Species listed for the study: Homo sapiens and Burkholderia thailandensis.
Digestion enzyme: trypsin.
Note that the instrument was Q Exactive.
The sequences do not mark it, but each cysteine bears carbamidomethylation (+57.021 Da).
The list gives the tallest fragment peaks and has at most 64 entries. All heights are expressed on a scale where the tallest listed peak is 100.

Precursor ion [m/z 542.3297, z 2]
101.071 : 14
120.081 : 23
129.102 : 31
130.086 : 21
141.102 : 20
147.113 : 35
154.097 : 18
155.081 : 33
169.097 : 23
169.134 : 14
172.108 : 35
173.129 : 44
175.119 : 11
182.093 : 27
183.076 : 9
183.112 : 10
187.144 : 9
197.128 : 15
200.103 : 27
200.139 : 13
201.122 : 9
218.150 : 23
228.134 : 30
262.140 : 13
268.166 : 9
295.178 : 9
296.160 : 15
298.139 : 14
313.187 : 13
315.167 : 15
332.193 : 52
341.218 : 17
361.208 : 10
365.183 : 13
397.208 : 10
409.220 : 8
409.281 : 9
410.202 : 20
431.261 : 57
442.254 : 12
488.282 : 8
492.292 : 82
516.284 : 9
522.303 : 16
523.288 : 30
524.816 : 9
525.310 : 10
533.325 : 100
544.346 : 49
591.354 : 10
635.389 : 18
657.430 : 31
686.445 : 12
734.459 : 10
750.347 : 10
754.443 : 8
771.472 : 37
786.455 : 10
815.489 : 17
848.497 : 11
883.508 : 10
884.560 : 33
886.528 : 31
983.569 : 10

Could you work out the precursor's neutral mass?
Using (m/z − 1.00728) × 2, the mass is 1082.645 Da.

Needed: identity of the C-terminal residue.
K, that is, lysine.

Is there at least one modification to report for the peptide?
No, none.

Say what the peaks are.
147.113 y1+ +K, 218.150 y2+ +A, 332.193 y3+ +N, 431.261 y4+ +V, 544.346 y5+ +L, 657.430 y6+ +L, 771.472 y7+ +N, 884.560 y8+ +L, 200.103 b2+ +QA, 313.187 b3+ +L, 129.102 y1-H2O+, 130.086 y1-NH3+, 200.139 y2-H2O+, 201.122 y2-NH3+, 315.167 y3-NH3+, 754.443 y7-NH3+, 182.093 b2-H2O+, 183.076 b2-NH3+, 295.178 b3-H2O+, 296.160 b3-NH3+, 409.220 b4-H2O+, 410.202 b4-NH3+, 522.303 b5-H2O+, 523.288 b5-NH3+, 635.389 b6-H2O+, 734.459 b7-H2O+, 848.497 b8-H2O+, 101.071 a1+, 172.108 a2+, 533.325 precursor-H2O++, 228.134 internal-LN, 341.218 internal-LNL

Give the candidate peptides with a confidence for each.
  QALNLLVNAK: high, 99%

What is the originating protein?
phospholipase D (nuc, A0AAW9D6C9, Burkholderia thailandensis), residues 124 to 133.